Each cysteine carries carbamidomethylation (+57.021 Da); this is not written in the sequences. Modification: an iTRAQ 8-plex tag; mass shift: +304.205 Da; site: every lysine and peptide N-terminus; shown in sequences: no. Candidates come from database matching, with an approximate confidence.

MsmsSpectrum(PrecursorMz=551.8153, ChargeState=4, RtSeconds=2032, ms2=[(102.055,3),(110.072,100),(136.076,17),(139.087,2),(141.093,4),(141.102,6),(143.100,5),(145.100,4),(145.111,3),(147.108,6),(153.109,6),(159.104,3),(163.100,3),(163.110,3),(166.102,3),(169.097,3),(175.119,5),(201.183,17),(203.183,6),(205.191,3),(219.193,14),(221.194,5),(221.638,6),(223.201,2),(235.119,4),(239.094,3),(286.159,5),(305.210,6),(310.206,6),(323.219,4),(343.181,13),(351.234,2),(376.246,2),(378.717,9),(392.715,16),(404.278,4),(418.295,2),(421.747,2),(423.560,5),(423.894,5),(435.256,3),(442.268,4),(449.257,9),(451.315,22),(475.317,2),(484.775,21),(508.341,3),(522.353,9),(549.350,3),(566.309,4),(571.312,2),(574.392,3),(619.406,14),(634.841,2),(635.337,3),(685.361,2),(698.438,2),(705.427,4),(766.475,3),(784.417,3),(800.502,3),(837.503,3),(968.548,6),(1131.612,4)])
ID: HENVIAYHVAFPAK - 0.99
Elemental formula: C89[13C]14H158N26[15N]2O25; Monoisotopic mass: 2203.2363 Da; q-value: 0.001; From protein: Protein kinase domain-containing protein (PCOR1329_LOCUS58814, A0ABN9VK89); Location: 93-106; Observed mass: 2203.232 Da; Stretches of unproven order: none
Fragment ions: 451.315 -> y1, 522.353 -> y2, 619.406 -> y3, 310.206 -> y3^2, 766.475 -> y4, 837.503 -> y5, 442.268 -> b1, 221.638 -> b1^2, 571.312 -> b2, 286.159 -> b2^2, 685.361 -> b3, 343.181 -> b3^2, 784.417 -> b4, 392.715 -> b4^2, 449.257 -> b5^2, 968.548 -> b6, 484.775 -> b6^2, 1131.612 -> b7, 566.309 -> b7^2, 634.841 -> b8^2, 423.560 -> b8^3, 141.102 -> PA-CO internal, 169.097 -> PA internal, 102.055 -> imm(E), 110.072 -> imm(H), 136.076 -> imm(Y), 305.210 -> tag ion, 423.894 -> b8^3 isotope, 635.337 -> b8^2 isotope

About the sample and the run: Origin (species): Prorocentrum donghaiense. Protease: trypsin. Fragment spectra were generated by HCD and measured on Q Exactive.